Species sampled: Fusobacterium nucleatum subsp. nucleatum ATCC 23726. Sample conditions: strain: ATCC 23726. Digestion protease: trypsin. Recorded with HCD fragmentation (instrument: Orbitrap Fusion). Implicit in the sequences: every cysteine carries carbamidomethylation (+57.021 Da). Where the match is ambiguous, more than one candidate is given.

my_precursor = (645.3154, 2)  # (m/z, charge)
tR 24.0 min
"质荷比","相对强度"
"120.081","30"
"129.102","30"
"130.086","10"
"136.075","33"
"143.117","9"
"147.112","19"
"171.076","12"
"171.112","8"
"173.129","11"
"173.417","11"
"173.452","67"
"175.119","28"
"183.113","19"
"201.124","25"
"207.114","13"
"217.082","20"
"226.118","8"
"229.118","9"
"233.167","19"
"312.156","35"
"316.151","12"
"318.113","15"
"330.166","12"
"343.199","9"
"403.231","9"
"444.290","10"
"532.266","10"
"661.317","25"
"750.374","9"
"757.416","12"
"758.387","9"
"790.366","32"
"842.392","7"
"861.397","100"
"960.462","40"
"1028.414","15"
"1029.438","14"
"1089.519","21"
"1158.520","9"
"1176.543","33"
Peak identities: 175.119 [y1 +R] | 403.231 [y3 +LD] | 532.266 [y4 +E] | 661.317 [y5 +E] | 790.366 [y6 +E] | 861.397 [y7 +A] | 960.462 [y8 +V] | 1089.519 [y9 +E] | 1176.543 [y10 +S] | 201.124 [b2 +IS] | 330.166 [b3 +E] | 1158.520 [y10-H2O] | 183.113 [b2-H2O] | 312.156 [b3-H2O] | 173.129 [a2] | 143.117 [internal VA-CO] | 171.112 [internal VA] | 217.082 [internal SE] | 229.118 [internal EV] | 316.151 [internal SEV]
Top candidate: ISEVAEEELDR (prob. 0.99)
Modified residues: none; Precursor mass error: +1.2 ppm; Matched intensity: 57%; Backbone bonds with an ion: 9 of 10; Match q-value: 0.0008